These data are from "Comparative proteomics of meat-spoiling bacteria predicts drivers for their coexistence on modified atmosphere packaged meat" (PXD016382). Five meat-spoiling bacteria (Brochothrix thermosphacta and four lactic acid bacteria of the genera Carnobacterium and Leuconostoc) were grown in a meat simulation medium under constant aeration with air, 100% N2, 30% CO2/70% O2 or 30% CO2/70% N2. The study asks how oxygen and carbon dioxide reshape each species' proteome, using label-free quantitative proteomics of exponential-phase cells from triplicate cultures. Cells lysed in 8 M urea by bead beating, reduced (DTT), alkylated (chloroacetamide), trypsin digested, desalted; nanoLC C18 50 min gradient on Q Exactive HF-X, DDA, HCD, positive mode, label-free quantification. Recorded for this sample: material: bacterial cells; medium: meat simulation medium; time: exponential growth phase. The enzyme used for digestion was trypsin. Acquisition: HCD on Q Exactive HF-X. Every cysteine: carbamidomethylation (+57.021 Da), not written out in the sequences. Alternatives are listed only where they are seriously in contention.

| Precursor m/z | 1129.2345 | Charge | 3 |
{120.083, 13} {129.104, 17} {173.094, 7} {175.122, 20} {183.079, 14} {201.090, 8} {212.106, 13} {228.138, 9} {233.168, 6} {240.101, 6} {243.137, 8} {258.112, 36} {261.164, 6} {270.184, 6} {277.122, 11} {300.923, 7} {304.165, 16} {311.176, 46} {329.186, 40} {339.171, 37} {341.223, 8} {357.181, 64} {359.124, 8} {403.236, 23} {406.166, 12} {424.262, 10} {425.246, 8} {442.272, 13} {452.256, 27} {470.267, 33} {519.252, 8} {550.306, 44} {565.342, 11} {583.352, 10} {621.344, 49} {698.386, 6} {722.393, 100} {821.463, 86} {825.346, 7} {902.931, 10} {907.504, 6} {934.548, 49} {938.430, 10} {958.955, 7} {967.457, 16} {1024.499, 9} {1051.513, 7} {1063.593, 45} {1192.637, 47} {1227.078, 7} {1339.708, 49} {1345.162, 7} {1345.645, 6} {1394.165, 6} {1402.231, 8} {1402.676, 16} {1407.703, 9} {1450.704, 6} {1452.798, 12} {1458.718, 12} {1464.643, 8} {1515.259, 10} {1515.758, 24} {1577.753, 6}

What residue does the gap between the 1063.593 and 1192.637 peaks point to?
Gap: 129.044 | Match: glutamate (E) | Residue mass: 129.043

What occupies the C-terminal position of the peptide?
R = arginine.

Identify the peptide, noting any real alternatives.
1. EAGVIIDNIETHDPANDELFEELVTAFVER | 99%

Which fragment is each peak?
ion	m/z
y1	175.122
y2	304.165
y3	403.236
y4	550.306
y5	621.344
y5^2	311.176
y6	722.393
y7	821.463
y8	934.548
y9	1063.593
y10	1192.637
y11	1339.708
y12	1452.798
y25^2	1458.718
y26^2	1515.259
b2	201.090
b3	258.112
b4	357.181
b5	470.267
b6	583.352
b7	698.386
b13	1407.703
b17^2	902.931
b18^2	967.457
b2-H2O	183.079
b3-H2O	240.101
b4-H2O	339.171
b5-H2O	452.256
b6-H2O	565.342
b9-H2O	907.504
a2	173.094
a4	329.186
a5	442.272
internal NI	228.138
internal LF-CO	233.168
internal IE	243.137
internal LF	261.164
internal GVI	270.184
internal FE	277.122
internal AGVI	341.223
internal NDE	359.124
internal FEE	406.166
internal ELFE	519.252
imm(F)	120.083
y26^2 iso1	1515.758

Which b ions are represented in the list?
b2, b3, b4, b5, b6, b7, b13, b17 and b18.

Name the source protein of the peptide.
Phosphate acetyltransferase (pta, A0A1D2L2U4, Brochothrix thermosphacta), residues 59 to 88.